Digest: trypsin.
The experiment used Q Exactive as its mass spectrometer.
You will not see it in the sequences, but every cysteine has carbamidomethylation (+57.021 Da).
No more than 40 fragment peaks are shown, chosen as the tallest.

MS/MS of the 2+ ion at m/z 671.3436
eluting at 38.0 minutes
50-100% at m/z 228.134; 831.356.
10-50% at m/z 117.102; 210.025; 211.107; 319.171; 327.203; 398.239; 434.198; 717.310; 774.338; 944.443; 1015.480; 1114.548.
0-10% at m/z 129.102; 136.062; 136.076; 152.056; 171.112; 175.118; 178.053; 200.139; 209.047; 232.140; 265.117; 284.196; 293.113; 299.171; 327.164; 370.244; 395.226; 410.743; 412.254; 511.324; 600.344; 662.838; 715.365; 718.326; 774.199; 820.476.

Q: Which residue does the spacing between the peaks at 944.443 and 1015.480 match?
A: The match is alanine (A): gap 71.037, residue mass 71.037.

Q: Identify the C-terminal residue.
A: R (arginine).

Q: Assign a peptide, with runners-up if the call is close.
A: VQVALGGPADDGSR
Estimated confidence: high

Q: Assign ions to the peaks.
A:
- 228.134: b2
- 831.356: y9
- 1015.480: y11
- 1114.548: y12
- 944.443: y10
- 319.171: y3
- 327.203: b3
- 774.338: y8
- 434.198: y4
- 398.239: b4
- 717.310: y7
- 211.107: b2-NH3
- 175.118: y1
- 299.171: internal-QVA
- 200.139: a2
- 412.254: internal-QVAL
- 171.112: internal-VA
- 284.196: internal-VAL
- 511.324: b5
- 370.244: a4

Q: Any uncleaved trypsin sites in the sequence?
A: No missed cleavages.

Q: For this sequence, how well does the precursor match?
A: theoretical_mz=671.3415; error=+3.1 ppm.

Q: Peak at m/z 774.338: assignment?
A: The peak at m/z 774.338 comes from y8, that is, the last 8 residues (GPADDGSR), charge 1+.